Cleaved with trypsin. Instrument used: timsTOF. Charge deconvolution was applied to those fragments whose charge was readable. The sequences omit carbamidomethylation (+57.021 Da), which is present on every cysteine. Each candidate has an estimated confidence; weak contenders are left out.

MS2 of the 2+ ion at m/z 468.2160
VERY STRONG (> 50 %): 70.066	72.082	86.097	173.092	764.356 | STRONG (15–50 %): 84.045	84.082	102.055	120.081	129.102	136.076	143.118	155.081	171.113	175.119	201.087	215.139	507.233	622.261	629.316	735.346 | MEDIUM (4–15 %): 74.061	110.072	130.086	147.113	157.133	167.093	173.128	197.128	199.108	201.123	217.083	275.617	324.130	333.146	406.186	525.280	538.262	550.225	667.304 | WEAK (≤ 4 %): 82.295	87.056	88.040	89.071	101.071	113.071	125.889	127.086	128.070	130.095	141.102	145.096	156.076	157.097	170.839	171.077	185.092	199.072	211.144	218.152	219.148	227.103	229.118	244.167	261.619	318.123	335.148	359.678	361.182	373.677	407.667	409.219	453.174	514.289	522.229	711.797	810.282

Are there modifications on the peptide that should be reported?
None.

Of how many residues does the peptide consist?
8 residues in total.

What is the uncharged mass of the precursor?
It is 934.417 Da, since (m/z − 1.00728) × 2 gives that value.

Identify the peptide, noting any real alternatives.
#1 AELDTACR: 0.99

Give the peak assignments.
86.097 immonium L/I, 173.092 a2, 201.087 b2, 735.346 y6, 102.055 immonium E, 622.261 y5, 507.233 y4, 175.119 y1, 84.045 immonium E-H2O, 74.061 immonium T, 406.186 y3, 318.123 y2-NH3, 88.040 immonium D, 335.148 y2

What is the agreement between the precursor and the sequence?
-0.4 ppm, based on a calculated m/z of 468.2162.

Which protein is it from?
Lymphocyte antigen (Q31136), residues 66 to 73 (shared; other genes: 1).